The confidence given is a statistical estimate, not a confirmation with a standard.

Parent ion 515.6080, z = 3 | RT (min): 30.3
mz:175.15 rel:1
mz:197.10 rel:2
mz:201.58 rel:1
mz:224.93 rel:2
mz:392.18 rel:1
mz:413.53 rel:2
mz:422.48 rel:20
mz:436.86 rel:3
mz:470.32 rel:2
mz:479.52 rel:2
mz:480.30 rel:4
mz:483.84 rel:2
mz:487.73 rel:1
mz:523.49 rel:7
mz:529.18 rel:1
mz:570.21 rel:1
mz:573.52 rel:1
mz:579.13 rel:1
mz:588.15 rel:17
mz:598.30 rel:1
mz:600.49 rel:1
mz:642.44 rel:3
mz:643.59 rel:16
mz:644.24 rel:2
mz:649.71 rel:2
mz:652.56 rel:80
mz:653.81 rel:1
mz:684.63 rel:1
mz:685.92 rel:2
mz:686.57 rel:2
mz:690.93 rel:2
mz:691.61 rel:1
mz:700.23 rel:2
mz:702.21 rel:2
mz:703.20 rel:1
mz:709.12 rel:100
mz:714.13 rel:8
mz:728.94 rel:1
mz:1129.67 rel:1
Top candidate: KLEESDALQEARR
Confidence: 0.99
Calculated monoisotopic mass: 1543.7954 Da
Error: +4.4 ppm
Intensity explained: 81%
Bond coverage: 5 of 12
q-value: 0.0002
From protein: Mitochondrial import inner membrane translocase subunit TIM44 (Timm44, O35857)
Residues: 90-102
Fragment assignments:
709.12: y(12)^2+
652.56: y(11)^2+
422.48: y(7)^2+
588.15: y(10)^2+
643.59: y(11)-H2O^2+
523.49: y(9)^2+
642.44: y(5)-NH3
413.53: y(7)-H2O^2+

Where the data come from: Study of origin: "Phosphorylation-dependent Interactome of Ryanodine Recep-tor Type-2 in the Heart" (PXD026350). The sample was sourced from Mus musculus. Conditions of this sample: material: heart ventricle lysate. Digestion enzyme: trypsin. Spectra were acquired by CID fragmentation; the instrument was LTQ Orbitrap Discovery. MS2 resolution: low (0.5 m/z tolerance).